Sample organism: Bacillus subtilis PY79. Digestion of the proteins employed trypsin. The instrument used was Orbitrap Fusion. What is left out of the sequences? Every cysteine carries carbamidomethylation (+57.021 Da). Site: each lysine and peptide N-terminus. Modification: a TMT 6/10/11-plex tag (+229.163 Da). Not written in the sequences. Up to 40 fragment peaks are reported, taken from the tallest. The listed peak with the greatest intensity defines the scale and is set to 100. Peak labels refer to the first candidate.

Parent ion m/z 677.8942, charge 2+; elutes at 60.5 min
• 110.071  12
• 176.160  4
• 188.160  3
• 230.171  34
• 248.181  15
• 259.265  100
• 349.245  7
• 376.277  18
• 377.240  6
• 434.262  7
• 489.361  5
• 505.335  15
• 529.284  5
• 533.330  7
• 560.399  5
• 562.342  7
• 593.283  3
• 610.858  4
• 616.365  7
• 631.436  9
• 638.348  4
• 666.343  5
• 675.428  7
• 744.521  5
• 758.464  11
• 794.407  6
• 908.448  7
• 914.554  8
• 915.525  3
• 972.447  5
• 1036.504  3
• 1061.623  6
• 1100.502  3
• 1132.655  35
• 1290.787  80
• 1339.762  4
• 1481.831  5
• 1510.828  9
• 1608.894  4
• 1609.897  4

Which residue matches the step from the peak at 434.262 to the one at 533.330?
Observed 99.068, residue mass 99.068, matched to valine (V).

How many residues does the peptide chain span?
It has 8 residues.

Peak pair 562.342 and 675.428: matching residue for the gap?
The peaks are 113.086 apart, matching leucine or isoleucine (L/I) with residue mass 113.084.

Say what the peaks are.
y1	376.277
y3	562.342
y4	675.428
b1	377.240
b2	434.262
b3	533.330
y5-CH4SO	758.464
y7-CH4SO	914.554
b4-CH4SO	616.365
a1	349.245
a3	505.335
whole tag	230.171

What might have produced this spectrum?
FGVM(+15.99)LGEK
How sure: 99%

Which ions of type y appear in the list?
y1, y3 and y4.

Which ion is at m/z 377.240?
The ion observed at m/z 377.240 is b1. It represents the first residue (F), charge 1+.